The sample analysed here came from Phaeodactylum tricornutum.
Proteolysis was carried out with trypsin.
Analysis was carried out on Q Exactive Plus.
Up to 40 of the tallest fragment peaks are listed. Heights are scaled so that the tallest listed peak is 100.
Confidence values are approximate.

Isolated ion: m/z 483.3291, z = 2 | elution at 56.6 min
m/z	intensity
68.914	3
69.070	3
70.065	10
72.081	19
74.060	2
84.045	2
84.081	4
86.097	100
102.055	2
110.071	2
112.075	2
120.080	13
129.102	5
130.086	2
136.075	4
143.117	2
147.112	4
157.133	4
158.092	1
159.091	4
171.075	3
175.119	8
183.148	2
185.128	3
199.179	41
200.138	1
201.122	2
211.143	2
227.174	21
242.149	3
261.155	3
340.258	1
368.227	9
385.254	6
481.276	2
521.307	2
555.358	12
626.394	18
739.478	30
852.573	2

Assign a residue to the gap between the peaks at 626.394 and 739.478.
The spacing of 113.084 matches leucine or isoleucine (L/I), whose residue mass is 113.084.

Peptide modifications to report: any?
No.

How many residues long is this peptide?
It has 9 residues.

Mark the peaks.
70.065 = imm(P), 86.097 = imm(L/I), 157.133 = internal-LA-CO, 158.092 = y(1)-NH3+, 175.119 = y(1)+, 183.148 = internal-LP-CO, 185.128 = internal-LA, 199.179 = a(2)+, 211.143 = internal-LP, 227.174 = b(2)+, 242.149 = internal-LAG, 340.258 = b(3)+, 368.227 = y(3)-NH3+, 385.254 = y(3)+, 555.358 = y(5)+, 626.394 = y(6)+, 739.478 = y(7)+

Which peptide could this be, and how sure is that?
IILAGLPIR
Estimated probability: 99%
Runners-up: none in contention

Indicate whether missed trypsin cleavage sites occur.
Missed cleavages: none.

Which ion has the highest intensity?
Assignment for m/z 86.097: imm(L/I), i.e. the immonium ion of leucine or isoleucine.

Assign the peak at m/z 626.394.
mz=626.394; ion=y(6)+; description=the last 6 residues (AGLPIR), charge 1+